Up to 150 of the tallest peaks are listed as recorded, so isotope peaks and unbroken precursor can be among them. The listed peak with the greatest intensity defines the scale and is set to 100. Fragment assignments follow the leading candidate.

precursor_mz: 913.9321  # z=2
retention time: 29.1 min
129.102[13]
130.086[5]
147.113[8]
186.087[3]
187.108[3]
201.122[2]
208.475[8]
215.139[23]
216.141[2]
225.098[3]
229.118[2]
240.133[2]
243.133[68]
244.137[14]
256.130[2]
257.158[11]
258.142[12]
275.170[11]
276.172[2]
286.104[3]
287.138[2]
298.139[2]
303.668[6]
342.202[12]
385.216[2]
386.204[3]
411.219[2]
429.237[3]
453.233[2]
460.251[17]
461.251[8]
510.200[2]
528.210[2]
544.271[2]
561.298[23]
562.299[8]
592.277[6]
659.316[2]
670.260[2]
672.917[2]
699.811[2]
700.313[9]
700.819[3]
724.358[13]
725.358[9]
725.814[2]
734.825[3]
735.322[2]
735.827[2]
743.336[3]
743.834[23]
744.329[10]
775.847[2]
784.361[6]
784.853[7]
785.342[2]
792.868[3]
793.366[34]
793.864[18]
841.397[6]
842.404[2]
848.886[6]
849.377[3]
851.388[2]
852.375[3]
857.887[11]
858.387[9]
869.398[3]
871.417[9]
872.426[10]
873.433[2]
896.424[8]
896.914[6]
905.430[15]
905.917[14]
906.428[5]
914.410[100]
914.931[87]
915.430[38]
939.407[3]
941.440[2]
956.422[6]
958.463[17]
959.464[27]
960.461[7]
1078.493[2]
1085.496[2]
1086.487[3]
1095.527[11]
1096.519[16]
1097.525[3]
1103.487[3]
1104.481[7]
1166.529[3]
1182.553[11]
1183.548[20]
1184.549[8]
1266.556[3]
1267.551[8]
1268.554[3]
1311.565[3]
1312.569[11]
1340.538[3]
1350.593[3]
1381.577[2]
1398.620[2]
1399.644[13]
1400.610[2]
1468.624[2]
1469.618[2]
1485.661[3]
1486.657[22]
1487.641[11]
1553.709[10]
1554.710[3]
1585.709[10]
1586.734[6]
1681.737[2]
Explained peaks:
- b2, 243.133
- a2, 215.139
- y5, 561.298
- y8, 958.463
- y4, 460.251
- p-NH3 2+, 905.430
- b2 isotope, 244.137
- y6, 724.358
- y1-H2O, 129.102
- y2-NH3, 258.142
- b3, 342.202
- y2, 275.170
- y9, 1095.527
- y2-H2O, 257.158
- y10, 1182.553
- y6 isotope, 725.358
- y7, 871.417
- y1, 147.113
- y4 isotope, 461.251
- y5 isotope, 562.299
- y15-NH3 2+, 848.886
- y14-NH3 2+, 784.361
- b9, 956.422
- y1-NH3, 130.086
- y13 2+, 743.336
- y13, 1485.661
- y3-NH3, 386.204
- y13-NH3 2+, 734.825
- b4, 429.237
- y14 2+, 792.868
- b8, 869.398
- int. GQ, 186.087
- int. VS, 187.108
- b11, 1266.556
- int. SH, 225.098
- b10, 1103.487
- y9-NH3, 1078.493
- y13-NH3 isotope, 1469.618
- y3-H2O, 385.216
- a2 isotope, 216.141
- y12-NH3, 1381.577
- b10-H2O, 1085.496
- y12 2+, 699.811
- y13-NH3, 1468.624
- b8-H2O, 851.388
- y12, 1398.620
- y8-NH3, 941.440
- b4-H2O, 411.219
- y2 isotope, 276.172
- y13-NH3 2+ isotope, 735.322
- y5-NH3, 544.271
- y13-NH3 2+ 2nd isotope, 735.827
- int. EV, 229.118
- int. EV-CO, 201.122
Suggested sequence: IEVSSESHSFYTGQQK
Confidence: 99%
Next best: none found
Formula: C79H119N21O29
Mass error: +0.8 ppm
Cleavages seen: 12 of 15
Residues whose order the peaks leave open: I1-E2, S5-E6, G13-Q14

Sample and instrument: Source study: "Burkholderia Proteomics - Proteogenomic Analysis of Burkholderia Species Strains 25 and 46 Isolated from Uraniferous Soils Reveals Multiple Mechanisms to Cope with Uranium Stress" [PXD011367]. The sample was taken from Burkholderia sp. H5.7(2011). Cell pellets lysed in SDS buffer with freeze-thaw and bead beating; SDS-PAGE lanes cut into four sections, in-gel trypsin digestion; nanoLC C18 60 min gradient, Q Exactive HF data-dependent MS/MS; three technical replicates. Recorded for this sample: strain: SRS-46; genome: SAMN08567954; material: cells; treatment: uranyl nitrate; dose: 1000 µM uranium; time: 1 day; medium: 4 M medium with 0.04% yeast extract. Proteolytic enzyme: trypsin.